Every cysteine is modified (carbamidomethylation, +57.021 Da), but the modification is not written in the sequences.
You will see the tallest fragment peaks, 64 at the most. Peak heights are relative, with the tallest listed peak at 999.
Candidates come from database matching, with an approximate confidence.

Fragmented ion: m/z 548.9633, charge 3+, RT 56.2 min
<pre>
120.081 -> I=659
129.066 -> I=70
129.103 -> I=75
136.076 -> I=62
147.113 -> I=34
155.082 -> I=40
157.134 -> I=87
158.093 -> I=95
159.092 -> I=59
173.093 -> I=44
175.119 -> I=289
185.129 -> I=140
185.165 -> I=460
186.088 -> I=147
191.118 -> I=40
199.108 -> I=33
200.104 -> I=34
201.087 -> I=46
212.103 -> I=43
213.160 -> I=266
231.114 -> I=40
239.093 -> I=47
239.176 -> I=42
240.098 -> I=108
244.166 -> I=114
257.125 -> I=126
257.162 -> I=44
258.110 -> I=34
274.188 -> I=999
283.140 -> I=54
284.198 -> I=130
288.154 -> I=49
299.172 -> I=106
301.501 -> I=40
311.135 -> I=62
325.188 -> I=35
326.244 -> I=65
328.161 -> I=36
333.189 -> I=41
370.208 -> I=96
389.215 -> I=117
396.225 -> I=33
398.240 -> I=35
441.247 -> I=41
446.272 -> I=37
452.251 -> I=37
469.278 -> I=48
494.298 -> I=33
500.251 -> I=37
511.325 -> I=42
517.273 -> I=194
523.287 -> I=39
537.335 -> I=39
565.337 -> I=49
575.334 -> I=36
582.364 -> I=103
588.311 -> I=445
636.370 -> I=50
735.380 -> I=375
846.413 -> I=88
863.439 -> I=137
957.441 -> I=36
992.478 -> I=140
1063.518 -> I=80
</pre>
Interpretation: IVLANAAEQFAQDVR, 99%
Formula: C72H117N21O23; Calculated monoisotopic mass: 1643.8631 Da; Mass error: +3.0 ppm; Bond coverage: 12 of 14; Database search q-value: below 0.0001; Order taken from the database: I1-V2, A4-N5
Assigned peaks: y2+ at 274.19, imm F at 120.08, a2+ at 185.17, y5+ at 588.31, y6+ at 735.38, y1+ at 175.12, b2+ at 213.16, y4+ at 517.27, int AN at 186.09, int LA at 185.13, y8+ at 992.48, y7+ at 863.44, int VLA at 284.20, int ANA at 257.13, y3+ at 389.22, int EQ-H2O at 240.10, int LAN at 299.17, b6+ at 582.36, int LANA at 370.21, y1-NH3+ at 158.09, y7-NH3+ at 846.41, int LA-CO at 157.13, y9+ at 1063.52, b3+ at 326.24, b7-NH3+ at 636.37, b6-NH3+ at 565.34, int AE at 201.09, y2-NH3+ at 257.16, int AE-CO at 173.09, b5+ at 511.33, y4-NH3+ at 500.25, int ANAA at 328.16, int VLAN at 398.24, int AQ at 200.10, int EQ at 258.11, b5-NH3+ at 494.30

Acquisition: The sample material stems from Streptomyces peucetius subsp. caesius. Proteolytic enzyme: trypsin. The instrument in this experiment was Q Exactive HF; ions were fragmented by HCD.